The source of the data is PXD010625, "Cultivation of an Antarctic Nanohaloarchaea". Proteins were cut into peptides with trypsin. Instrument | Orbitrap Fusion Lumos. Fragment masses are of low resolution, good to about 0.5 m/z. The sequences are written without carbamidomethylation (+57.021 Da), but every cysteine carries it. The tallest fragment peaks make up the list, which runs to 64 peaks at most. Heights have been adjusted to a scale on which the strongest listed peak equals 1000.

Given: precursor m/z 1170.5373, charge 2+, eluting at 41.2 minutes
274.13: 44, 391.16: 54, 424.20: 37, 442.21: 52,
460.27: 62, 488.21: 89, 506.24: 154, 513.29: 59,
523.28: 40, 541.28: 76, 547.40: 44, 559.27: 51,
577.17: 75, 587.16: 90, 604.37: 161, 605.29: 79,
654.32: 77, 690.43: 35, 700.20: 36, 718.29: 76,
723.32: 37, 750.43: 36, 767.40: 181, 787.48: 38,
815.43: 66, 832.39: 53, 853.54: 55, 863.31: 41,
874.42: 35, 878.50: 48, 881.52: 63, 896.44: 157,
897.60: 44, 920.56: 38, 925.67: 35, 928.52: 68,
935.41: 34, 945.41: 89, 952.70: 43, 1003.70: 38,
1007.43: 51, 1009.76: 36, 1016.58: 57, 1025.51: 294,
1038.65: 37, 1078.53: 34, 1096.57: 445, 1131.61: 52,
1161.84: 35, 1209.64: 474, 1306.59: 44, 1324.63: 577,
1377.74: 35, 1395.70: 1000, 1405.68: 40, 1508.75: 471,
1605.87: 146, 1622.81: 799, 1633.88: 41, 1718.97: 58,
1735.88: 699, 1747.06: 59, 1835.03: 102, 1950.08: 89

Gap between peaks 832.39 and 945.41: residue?
The separation is 113.02, consistent with leucine or isoleucine (L/I) at residue mass 113.08.

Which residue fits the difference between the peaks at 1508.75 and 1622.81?
Gap of 114.06 observed, consistent with residue mass 114.04 for asparagine (N).

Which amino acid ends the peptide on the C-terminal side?
R, arginine.

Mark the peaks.
274.13  y2
391.16  b4
442.21  y4-H2O
460.27  y4
488.21  b5-H2O
506.24  b5
547.40  y5
587.16  b6-H2O
604.37  y6
690.43  a7
700.20  b7-H2O
718.29  b7
750.43  y7-NH3
767.40  y7
815.43  b8-NH3
832.39  b8
878.50  y8-H2O
896.44  y8
897.60  y8 M+1
928.52  b9-NH3
945.41  b9
1007.43  y9-H2O
1016.58  b10
1025.51  y9
1078.53  y10-H2O
1096.57  y10
1131.61  b11
1209.64  y11
1306.59  y12-H2O
1324.63  y12
1377.74  y13-H2O
1395.70  y13
1508.75  y14
1605.87  y15-NH3
1622.81  y15
1735.88  y16
1835.03  y17
1950.08  y18

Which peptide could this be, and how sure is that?
M(+15.99)GADDVLNLADLAEEYGSGEVR
Reliability: secure, 99%

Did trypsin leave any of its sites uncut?
There are none.

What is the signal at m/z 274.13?
You are looking at y2 at m/z 274.13, which corresponds to the last 2 residues (VR), charge 1+.

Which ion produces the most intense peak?
Peak at m/z 1395.70, assigned y13: the last 13 residues (ADLAEEYGSGEVR), charge 1+.

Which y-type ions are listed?
y2, y4, y5, y6, y7, y8, y9, y10, y11, y12, y13, y14, y15, y16, y17 and y18.